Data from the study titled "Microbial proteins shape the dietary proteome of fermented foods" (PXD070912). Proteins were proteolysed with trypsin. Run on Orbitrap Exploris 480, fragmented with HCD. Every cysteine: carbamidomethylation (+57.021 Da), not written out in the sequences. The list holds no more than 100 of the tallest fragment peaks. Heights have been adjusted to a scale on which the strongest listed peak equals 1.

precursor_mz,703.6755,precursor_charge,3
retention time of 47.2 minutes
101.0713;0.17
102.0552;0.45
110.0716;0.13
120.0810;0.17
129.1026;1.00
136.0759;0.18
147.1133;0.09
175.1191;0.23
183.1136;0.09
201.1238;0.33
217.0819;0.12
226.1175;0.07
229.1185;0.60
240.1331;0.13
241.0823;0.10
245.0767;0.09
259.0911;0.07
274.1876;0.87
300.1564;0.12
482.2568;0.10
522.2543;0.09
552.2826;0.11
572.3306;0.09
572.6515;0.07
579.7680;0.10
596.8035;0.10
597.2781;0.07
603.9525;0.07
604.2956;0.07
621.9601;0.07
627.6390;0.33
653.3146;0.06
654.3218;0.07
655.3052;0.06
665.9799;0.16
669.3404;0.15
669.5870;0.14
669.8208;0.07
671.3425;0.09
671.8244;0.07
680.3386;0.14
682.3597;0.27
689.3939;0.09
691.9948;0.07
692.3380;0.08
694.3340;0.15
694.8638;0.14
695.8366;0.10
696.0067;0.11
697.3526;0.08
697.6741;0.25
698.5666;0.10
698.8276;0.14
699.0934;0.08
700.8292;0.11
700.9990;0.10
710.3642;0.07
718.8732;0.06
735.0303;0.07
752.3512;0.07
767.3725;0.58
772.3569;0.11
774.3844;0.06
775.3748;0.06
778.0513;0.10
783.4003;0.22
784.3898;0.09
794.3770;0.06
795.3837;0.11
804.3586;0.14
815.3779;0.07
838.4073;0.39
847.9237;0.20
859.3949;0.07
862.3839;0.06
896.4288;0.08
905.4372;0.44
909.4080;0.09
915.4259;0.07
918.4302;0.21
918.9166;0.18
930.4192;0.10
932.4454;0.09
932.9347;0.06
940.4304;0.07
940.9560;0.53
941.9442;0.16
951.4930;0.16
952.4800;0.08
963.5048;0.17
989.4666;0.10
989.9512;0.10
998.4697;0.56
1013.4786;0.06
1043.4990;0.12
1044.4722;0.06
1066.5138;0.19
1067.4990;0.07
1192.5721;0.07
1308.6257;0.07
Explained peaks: 101.0713 imm(Q), 102.0552 imm(E), 136.0759 imm(Y), 175.1191 y1, 201.1238 a2, 217.0819 internal N(deam)E-CO, 229.1185 b2, 241.0823 internal EE-H2O, 245.0767 internal N(deam)E, 259.0911 internal EE, 274.1876 y2, 300.1564 b3, 522.2543 b9^2+, 552.2826 y4, 579.7680 b10^2+, 627.6390 y16^3+, 665.9799 y17^3+, 671.8244 b12^2+, 680.3386 y5, 697.6741 p-H2O^3+, 710.3642 y12-NH3^2+, 718.8732 y12^2+, 767.3725 y6, 783.4003 y13^2+, 838.4073 y7, 847.9237 y14^2+, 896.4288 y15-H2O^2+, 905.4372 y15^2+, 909.4080 b16-H2O^2+, 932.4454 y16-NH3^2+, 940.9560 y16^2+, 951.4930 y8, 989.4666 y17-H2O^2+, 989.9512 y17-NH3^2+, 998.4697 y17^2+, 1043.4990 b9, 1066.5138 y9
Potential peptides:
1. IDAN(deam)EEKNKDLASQYDVR, firm
PTMs: deamidation on N4; Calculated monoisotopic mass: 2108.0022 Da; Error: +1.2 ppm; Intensity explained: 55%; Bond coverage: 14 of 17; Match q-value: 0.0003; Measured neutral mass: 2108.005 Da